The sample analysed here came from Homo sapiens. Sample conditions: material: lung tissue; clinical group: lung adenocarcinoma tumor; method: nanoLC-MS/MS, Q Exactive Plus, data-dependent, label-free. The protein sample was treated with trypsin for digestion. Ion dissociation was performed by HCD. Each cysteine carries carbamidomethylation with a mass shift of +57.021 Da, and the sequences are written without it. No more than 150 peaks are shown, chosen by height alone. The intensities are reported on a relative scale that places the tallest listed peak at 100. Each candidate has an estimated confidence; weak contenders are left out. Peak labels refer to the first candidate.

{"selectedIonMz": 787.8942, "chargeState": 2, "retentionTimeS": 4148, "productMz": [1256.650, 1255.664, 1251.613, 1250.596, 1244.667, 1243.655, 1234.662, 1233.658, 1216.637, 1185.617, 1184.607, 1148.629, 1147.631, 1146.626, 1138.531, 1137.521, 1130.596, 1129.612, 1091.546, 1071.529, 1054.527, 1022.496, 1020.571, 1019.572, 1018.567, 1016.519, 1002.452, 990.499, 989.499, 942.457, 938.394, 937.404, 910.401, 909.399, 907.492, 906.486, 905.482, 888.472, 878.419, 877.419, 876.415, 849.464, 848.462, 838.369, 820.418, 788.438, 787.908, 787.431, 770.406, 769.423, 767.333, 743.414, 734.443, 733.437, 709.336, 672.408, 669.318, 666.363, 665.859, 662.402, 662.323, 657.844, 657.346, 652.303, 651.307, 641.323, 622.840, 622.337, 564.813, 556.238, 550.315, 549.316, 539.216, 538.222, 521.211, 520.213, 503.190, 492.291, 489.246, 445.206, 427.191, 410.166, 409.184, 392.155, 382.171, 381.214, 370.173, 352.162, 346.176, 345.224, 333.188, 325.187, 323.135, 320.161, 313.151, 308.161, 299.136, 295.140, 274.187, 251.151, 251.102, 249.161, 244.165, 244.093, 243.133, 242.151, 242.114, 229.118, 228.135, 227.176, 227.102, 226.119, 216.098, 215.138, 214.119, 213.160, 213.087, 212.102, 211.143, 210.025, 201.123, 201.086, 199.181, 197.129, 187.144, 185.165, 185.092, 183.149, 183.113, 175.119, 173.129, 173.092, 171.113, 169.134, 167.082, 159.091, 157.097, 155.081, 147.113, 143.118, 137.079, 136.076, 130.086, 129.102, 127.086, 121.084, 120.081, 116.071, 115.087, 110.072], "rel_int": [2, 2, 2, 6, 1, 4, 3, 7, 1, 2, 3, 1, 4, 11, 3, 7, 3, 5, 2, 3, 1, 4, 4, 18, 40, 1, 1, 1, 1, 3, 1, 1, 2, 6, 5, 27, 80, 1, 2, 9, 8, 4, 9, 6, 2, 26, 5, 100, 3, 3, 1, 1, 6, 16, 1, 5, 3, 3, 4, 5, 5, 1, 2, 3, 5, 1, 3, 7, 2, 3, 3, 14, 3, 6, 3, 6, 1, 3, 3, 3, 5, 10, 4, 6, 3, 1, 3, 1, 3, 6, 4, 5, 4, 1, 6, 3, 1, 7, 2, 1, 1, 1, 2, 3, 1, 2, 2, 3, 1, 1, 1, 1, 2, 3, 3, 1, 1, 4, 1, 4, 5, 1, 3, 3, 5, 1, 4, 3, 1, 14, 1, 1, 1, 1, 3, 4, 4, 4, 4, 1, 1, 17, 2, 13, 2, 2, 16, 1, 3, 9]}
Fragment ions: 175.119 is y1; 274.187 is y2; 345.224 is y3; 492.291 is y4; 549.316 is y5; 662.402 is y6; 733.437 is y7; 848.462 is y8; 905.482 is y9; 1018.567 is y10; 1146.626 is y11; 1233.658 is y12; 665.859 is y13 2+; 244.093 is b3; 556.238 is b6; 669.318 is b7; 564.813 is y11-H2O 2+; 1216.637 is y12-NH3; 657.346 is y13-NH3 2+; 323.135 is b4-H2O; 410.166 is b5-H2O; 538.222 is b6-H2O; 651.307 is b7-H2O; 216.098 is a3; 641.323 is a7; 127.086 is internal-GP-CO; 143.118 is internal-IG-CO; 155.081 is internal-GP; 157.097 is internal-PS-CO; 167.082 is internal-PS-H2O; 171.113 is internal-IG; 185.092 is internal-PS; 212.102 is internal-GGP; 242.114 is internal-GPS; 242.151 is internal-QI; 295.140 is internal-PSQ-H2O; 299.136 is internal-GGPS; 313.151 is internal-PSQ; 370.173 is internal-GPSQ; 120.081 is imm(F); 121.084 is imm(F) isotope; 550.315 is y5 isotope; 657.844 is y13-NH3 2+ isotope; 666.363 is y13 2+ isotope; 734.443 is y7 isotope; 849.464 is y8 isotope; 906.486 is y9 isotope; 907.492 is y9 2nd isotope; 1019.572 is y10 isotope; 1020.571 is y10 2nd isotope; 1147.631 is y11 isotope; 1148.629 is y11 2nd isotope; 1234.662 is y12 isotope
First choice: EGGPSQIGDALGFAVR isolated at M+1
Assignment confidence: 90%
PTMs: none | Share of listed intensity explained: 48% | Bond coverage: 13 of 15 | From protein: von Willebrand factor (VWF, P04275) | Observed mass: 1573.774 Da (M+1 peak)